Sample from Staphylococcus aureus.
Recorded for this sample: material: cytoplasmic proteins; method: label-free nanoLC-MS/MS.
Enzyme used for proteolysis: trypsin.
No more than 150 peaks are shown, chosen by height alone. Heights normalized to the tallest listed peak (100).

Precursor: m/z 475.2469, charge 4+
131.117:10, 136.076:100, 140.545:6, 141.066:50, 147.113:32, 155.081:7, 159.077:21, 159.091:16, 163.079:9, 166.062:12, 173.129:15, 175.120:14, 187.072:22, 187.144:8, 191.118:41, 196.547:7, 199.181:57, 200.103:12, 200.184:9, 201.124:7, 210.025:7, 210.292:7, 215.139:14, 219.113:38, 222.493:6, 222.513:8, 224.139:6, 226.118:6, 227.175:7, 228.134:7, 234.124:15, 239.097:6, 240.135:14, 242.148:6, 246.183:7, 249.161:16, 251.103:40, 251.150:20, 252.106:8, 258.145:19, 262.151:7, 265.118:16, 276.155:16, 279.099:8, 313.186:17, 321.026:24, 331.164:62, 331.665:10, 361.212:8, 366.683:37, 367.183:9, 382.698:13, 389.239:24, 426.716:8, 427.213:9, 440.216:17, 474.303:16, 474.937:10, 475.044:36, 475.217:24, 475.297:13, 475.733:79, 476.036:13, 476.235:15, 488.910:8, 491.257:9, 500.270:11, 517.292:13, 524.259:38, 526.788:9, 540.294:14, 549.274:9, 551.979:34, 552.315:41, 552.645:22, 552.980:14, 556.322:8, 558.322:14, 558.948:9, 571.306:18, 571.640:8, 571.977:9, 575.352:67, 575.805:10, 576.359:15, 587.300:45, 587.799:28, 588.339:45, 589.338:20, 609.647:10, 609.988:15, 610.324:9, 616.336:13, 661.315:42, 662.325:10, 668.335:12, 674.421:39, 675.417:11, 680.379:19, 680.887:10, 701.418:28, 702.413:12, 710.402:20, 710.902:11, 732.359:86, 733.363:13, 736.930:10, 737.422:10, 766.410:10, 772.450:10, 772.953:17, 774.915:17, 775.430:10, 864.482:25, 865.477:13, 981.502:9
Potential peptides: {"ADYEKQGNKYIAQLEK": 0.99}
Modified residues: none
Calculated monoisotopic mass: 1896.9581 Da
Share of listed intensity explained: 22%
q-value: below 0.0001
Neutral mass: 1896.958 Da
Matched peaks: 136.076 imm(Y); 147.113 y1; 159.077 a2; 187.072 b2; 258.145 y2-H2O; 276.155 y2; 313.186 int. IAQ; 389.239 y3; 500.270 y4-NH3; 517.292 y4; 571.306 y14³⁺; 571.640 y14³⁺+i; 571.977 y14³⁺+2i; 588.339 y5; 589.338 y5+i; 609.647 y15³⁺; 701.418 y6; 710.402 y12²⁺; 710.902 y12²⁺+i; 766.410 y13-NH3²⁺; 774.915 y13²⁺; 864.482 y7